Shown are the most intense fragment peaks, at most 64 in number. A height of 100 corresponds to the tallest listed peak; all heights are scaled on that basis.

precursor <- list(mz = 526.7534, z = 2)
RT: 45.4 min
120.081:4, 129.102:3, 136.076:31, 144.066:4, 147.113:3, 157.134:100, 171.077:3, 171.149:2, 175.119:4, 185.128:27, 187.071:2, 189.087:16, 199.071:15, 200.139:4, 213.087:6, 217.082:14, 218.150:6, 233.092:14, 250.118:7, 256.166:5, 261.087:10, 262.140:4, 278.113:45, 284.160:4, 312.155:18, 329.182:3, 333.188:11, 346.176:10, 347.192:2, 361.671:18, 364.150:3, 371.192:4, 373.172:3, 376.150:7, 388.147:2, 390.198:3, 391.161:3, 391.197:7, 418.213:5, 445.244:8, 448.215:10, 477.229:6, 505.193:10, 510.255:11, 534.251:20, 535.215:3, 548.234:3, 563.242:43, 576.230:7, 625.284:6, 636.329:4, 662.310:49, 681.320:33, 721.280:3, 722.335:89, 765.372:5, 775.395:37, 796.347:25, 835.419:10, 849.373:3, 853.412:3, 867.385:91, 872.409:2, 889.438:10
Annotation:
* 136.076 = Y immonium
* 175.119 = y1
* 250.118 = a2
* 261.087 = b2-17
* 278.113 = b2
* 333.188 = y3
* 391.197 = b3
* 448.215 = y4
* 563.242 = y5
* 662.310 = y6
* 775.395 = y7
* 872.409 = y8-17
* 889.438 = y8
Possible identities:
- YNIVDDASR - 99%
Chemical formula: C44H69N13O17; Monoisotopic mass: 1051.4934 Da; Bond coverage: 7 of 8; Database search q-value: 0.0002; Source protein: Uncharacterized protein (CHLRE_01g047800v5, A8HN52); Location: 107-115; Organism: Chlamydomonas reinhardtii; Residues whose order the peaks leave open: A7-S8

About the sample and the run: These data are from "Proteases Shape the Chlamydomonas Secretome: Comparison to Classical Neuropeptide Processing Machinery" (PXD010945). Biological source: Chlamydomonas reinhardtii. Recorded for this sample: material: soluble secretome of mating gametes; extract: SDS-PAGE gel slice, tryptic digest. Proteins were subjected to digestion with trypsin. The instrument used was Orbitrap Fusion.